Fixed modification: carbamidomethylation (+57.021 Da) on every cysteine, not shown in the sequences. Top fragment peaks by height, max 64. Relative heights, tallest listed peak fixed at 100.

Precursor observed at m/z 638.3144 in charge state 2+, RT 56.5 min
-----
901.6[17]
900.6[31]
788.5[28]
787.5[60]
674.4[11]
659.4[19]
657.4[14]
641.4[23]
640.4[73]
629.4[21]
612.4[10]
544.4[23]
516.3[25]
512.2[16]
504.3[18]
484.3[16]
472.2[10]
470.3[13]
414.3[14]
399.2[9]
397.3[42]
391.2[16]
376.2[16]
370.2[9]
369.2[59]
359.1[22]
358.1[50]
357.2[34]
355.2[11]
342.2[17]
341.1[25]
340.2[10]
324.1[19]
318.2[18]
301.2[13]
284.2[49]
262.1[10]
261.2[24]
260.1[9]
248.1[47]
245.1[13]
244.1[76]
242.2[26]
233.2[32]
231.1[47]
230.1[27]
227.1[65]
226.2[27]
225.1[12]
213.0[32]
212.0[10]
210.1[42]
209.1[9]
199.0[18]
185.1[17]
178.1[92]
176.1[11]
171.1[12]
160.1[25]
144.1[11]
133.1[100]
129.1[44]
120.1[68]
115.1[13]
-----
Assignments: 133.1 (y1), 248.1 (y2), 376.2 (y3), 244.1 (b2), 341.1 (b3), 470.3 (b4), 640.4 (b6), 787.5 (b7), 900.6 (b8), 115.1 (y1-H2O), 230.1 (y2-H2O), 472.2 (y4-NH3), 226.2 (b2-H2O), 227.1 (b2-NH3), 324.1 (b3-NH3), 612.4 (a6), 629.4 (p-H2O++), 120.1 (Imm-F), 641.4 (b6 isotope), 788.5 (b7 isotope), 901.6 (b8 isotope)
Top candidate: KDPEGLFLQDN, 0.99
Mods: none
Molecular formula: C56H86N14O20
Cleavages seen: 8 of 10
Specificity: one end was not made by the enzyme
Stretches of unproven order: K1-D2, G5-L6

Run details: Digestion was done with trypsin. The peptide ions were fragmented by HCD. The fragment scans are low resolution (about ±0.5 m/z).